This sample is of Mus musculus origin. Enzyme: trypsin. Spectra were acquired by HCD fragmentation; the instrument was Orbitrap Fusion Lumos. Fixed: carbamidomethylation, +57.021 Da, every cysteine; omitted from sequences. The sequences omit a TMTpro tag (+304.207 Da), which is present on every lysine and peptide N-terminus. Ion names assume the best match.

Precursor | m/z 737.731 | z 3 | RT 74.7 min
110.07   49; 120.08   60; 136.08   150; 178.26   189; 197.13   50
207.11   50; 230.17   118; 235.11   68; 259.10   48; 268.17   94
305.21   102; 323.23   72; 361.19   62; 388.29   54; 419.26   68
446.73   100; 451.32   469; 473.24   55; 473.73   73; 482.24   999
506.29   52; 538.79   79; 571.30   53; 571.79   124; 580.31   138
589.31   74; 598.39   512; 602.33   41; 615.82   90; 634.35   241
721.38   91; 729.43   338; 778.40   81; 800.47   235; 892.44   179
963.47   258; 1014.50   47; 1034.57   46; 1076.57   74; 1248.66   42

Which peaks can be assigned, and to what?
451.32 is y1 +K; 598.39 is y2 +F; 729.43 is y3 +M; 800.47 is y4 +A; 1034.57 is y6 +AY; 419.26 is b1 +N; 506.29 is b2 +S; 634.35 is b3 +Q; 721.38 is b4 +S; 778.40 is b5 +G; 892.44 is b6 +N; 963.47 is b7 +A; 1076.57 is b8 +L; 1248.66 is b10 +TA; 207.11 is internal-AY-28; 235.11 is internal-AY; 259.10 is internal-SGN; 120.08 is immonium F; 136.08 is immonium Y; 305.21 is cleaved tag

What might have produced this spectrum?
NSQSGNALTAYAMFK
Posterior probability: 99%
Other candidates: none close

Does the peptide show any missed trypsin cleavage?
Missed cleavages: none.

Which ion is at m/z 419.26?
At m/z 419.26 the ion is b1, which denotes the first residue (N), charge 1+.

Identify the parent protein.
Protein FAM210A (Fam210a, Q8BGY7), residues 182 to 196.

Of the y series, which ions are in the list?
y1, y2, y3, y4 and y6.